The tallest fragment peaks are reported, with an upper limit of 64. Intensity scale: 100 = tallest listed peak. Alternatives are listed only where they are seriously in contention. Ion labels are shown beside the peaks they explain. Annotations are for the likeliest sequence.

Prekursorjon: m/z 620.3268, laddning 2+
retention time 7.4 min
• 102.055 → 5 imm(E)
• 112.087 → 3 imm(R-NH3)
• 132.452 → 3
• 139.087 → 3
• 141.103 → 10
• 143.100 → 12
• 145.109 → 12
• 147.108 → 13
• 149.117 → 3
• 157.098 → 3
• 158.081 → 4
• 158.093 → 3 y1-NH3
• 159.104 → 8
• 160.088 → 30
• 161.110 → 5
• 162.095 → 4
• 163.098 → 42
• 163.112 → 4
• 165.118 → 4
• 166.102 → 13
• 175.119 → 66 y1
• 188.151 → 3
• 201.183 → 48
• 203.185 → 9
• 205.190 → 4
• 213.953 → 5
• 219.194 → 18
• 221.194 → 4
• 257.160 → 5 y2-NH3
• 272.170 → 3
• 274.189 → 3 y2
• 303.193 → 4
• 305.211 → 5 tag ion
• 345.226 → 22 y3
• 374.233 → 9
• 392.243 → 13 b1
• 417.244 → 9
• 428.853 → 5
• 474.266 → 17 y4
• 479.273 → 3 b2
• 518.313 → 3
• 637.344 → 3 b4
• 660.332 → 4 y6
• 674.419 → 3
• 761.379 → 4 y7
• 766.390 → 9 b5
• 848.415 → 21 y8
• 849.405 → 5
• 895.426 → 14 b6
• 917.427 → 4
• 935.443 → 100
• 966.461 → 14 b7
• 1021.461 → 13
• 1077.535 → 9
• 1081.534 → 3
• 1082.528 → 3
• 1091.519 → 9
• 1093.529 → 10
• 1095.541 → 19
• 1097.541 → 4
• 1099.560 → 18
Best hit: (itraq8)-SSTGEEAVR - 99%
PTMs: an iTRAQ 8-plex tag on the N-terminus
Calculated mass: 1238.6409 Da
Error: -1.5 ppm
Share of listed intensity explained: 30%
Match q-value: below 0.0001
Neutral mass: 1238.639 Da
Residues the ladder does not order: none

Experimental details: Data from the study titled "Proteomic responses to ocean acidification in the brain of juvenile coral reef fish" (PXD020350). The analysed material came from Acanthochromis polyacanthus. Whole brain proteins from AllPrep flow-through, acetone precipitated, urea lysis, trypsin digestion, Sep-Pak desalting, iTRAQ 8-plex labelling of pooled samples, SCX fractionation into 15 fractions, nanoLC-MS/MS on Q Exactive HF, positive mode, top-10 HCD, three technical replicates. Experimental condition: material: whole brain; time: juvenile, 5 weeks old; extract: protein, tryptic peptides, SCX fractionated; mixed channels: control and elevated CO2 (short-term, long-term, inter-generational) for sensitive and tolerant parental phenotypes. For digestion, trypsin was used. The instrument in this experiment was Q Exactive HF.